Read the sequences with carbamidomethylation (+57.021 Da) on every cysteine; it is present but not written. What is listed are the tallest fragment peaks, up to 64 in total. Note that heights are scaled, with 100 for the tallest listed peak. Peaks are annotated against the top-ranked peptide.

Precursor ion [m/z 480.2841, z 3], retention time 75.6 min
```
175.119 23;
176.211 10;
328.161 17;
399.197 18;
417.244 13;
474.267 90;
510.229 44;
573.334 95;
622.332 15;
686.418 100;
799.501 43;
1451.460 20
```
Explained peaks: y1 +R at 175.119; y3 +LE at 417.244; y4 +G at 474.267; y5 +V at 573.334; y6 +L at 686.418; y7 +I at 799.501; b4 at 328.161; b6-NH3 at 510.229; b7-H2O at 622.332
Putative IDs:
#1 QAGAQALILVGLER: 99%
Modified residues: none; Calculated mass: 1437.8304 Da; Share of listed intensity explained: 90%; Cleavages seen: 7 of 13; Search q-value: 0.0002; Protein: Collagen alpha-3(VI) chain (Col6a3, E9PWQ3); Residues: 1968-1981; Taxon: Mus musculus; Observed mass: 1437.830 Da; Order not fixed by the main ion series: Q1-A4, Q5-L7, L12-E13

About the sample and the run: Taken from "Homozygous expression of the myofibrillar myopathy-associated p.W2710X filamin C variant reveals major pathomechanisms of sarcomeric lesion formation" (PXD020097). Sampled organism(s): Mus musculus. Conditions of this sample: material: soleus muscle fiber sarcoplasm, laser-microdissected; extract: tryptic digest. Enzyme: trypsin. Measured on Q Exactive.